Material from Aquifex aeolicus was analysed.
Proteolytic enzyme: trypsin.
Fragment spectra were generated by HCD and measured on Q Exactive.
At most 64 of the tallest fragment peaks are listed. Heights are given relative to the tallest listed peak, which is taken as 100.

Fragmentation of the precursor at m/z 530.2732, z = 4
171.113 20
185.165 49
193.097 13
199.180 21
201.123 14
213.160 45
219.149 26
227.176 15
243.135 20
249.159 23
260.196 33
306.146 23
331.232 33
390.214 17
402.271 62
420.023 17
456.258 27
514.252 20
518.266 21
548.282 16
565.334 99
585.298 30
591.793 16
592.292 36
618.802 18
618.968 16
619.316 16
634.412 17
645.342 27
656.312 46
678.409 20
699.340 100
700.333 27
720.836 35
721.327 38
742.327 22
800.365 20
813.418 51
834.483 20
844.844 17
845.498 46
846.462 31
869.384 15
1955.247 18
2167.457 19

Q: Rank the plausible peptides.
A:
* GRIEENPKEEEEIYAALK - 99%

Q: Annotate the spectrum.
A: 260.196 y2, 306.146 int YAA, 331.232 y3, 402.271 y4, 456.258 b4, 518.266 b9-H2O^2, 565.334 y5, 585.298 b5, 591.793 b10^2, 656.312 b11^2, 678.409 y6, 699.340 b6, 720.836 b12^2, 742.327 int PKEEEE

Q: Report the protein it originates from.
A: Glutamine-dependent NAD(+) synthetase (nadE, O67091), residues 281 to 298.